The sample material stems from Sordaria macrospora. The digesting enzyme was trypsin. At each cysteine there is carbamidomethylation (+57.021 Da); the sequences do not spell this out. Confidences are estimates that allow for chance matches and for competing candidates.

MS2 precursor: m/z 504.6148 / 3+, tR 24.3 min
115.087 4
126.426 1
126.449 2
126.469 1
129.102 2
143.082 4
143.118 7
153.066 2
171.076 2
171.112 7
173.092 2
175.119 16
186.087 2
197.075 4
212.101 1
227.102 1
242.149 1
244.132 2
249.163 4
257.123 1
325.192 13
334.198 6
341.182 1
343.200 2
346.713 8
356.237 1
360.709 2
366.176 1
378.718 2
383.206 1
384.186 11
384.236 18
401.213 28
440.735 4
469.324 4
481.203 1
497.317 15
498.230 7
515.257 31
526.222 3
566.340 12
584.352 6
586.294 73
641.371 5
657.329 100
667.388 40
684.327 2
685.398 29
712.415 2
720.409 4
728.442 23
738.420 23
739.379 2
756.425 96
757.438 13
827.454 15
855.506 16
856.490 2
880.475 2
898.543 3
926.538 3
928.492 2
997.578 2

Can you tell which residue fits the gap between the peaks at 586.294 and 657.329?
The difference is 71.035, which corresponds to alanine (A), residue mass 71.037.

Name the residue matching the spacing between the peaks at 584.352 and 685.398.
Delta = 101.046; match: threonine (T) (residue mass 101.048).

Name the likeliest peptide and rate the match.
RAGVLSTAVAANPER (very high, 99%)

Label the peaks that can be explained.
int AA-CO (115.087), int AA (143.082), int AV-CO (143.118), int AV (171.112), int TA (173.092), y1 (175.119), int AN (186.087), int NP (212.101), int PE (227.102), int AVA (242.149), b5 2+ (249.163), int AAN (257.123), b7-H2O 2+ (334.198), b7 2+ (343.200), a4 (356.237), b8 2+ (378.718), y3-H2O (383.206), y3-NH3 (384.186), b4 (384.236), y3 (401.213), a5 (469.324), b5 (497.317), y4-NH3 (498.230), y4 (515.257), b6-H2O (566.340), b6 (584.352), y5 (586.294), y6 (657.329), b7-H2O (667.388), b7 (685.398), a8 (728.442), b8-H2O (738.420), y7-NH3 (739.379), b8 (756.425), b9 (855.506), a10 (898.543), b10 (926.538), y9 (928.492), b11 (997.578)

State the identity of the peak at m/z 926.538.
m/z 926.538 is labelled b10, which refers to the first 10 residues (RAGVLSTAVA), charge 1+.

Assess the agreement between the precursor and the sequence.
Against the calculated m/z of 504.6145, the error is +0.6 ppm.

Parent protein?
Uncharacterized protein (SMACR_09397, A0A8S8ZFY6), residues 54 to 68.